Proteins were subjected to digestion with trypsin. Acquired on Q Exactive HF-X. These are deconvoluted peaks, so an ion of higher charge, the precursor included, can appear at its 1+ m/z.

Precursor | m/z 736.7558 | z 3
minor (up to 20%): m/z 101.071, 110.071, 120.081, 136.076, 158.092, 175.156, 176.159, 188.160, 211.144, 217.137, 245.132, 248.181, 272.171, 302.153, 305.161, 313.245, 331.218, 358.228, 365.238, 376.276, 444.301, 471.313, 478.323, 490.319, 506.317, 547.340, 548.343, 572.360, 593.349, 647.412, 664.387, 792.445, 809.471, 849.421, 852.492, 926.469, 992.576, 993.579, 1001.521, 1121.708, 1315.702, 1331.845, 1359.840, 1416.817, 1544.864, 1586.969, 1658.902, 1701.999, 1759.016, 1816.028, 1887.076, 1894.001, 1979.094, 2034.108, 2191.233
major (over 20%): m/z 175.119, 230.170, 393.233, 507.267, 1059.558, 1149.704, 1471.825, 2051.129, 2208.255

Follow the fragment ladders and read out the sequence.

A precursor at m/z 736.7558 with charge 3+ means a neutral mass of 2207.246 Da.

The y ions, taken from the C-terminus, build up from water plus a proton (19.018):
y1 175.119: +156.101 = R
y? 507.267: +332.148 = unidentified residues
y? 849.421: +342.154 = unidentified residues
y? 1059.558: +210.137 = possibly L/I + P
y? 1416.817: +357.259 = K(+229.16)
y? 1544.864: +128.047 = Q
y? 1816.028: +271.164 = unidentified residues
Difference between MH+ and the last y ion: 392.22 = Y with the terminal +229.16

From a start of one proton (1.007), the b ions read from the N-terminal end:
b1 393.233: +392.226 = Y with the terminal +229.16
b2 506.317: +113.084 = L/I
b3 593.349: +87.032 = S
b4 664.387: +71.038 = A
b5 792.445: +128.058 = Q
b6 1149.704: +357.259 = K(+229.16)
b8 1359.840: +210.136 = possibly L/I + P
b10 1586.969: +227.129 = possibly A + R, or L/I + N, or Q + V
b11 1701.999: +115.030 = D
b12 1759.016: +57.017 = G
b13 1887.076: +128.060 = Q
From the last b ion up to MH+ less water: 303.17 = possibly F + R

From b 1887.076, y 175.119 and the neutral mass: 147.07 = F

So far the sequence reads (+229.16)-YLSAQK(+229.16)[210.136 Da][227.129 Da]DGQFR, with masses in place of the unread parts. I and L are not distinguished.

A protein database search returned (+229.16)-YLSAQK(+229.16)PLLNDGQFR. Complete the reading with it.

PL accounts for the 210.136 gap (calc. 210.137).
LN accounts for the 227.129 gap (calc. 227.127).
Peptide mass: 2207.247 Da (calculated).

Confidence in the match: 0.99
Explained peaks: {"175.119": "y1", "507.267": "y4", "849.421": "y7", "1059.558": "y9", "1416.817": "y10", "1544.864": "y11", "1816.028": "y14", "393.233": "b1", "506.317": "b2", "593.349": "b3", "664.387": "b4", "792.445": "b5", "1149.704": "b6", "1359.840": "b8", "1586.969": "b10", "1701.999": "b11", "1759.016": "b12", "1887.076": "b13", "158.092": "y1-NH3", "305.161": "y2-NH3", "365.238": "a1", "478.323": "a2", "1121.708": "a6", "1331.845": "a8", "2208.255": "p", "101.071": "immonium Q", "120.081": "immonium F", "136.076": "immonium Y", "230.170": "intact tag"}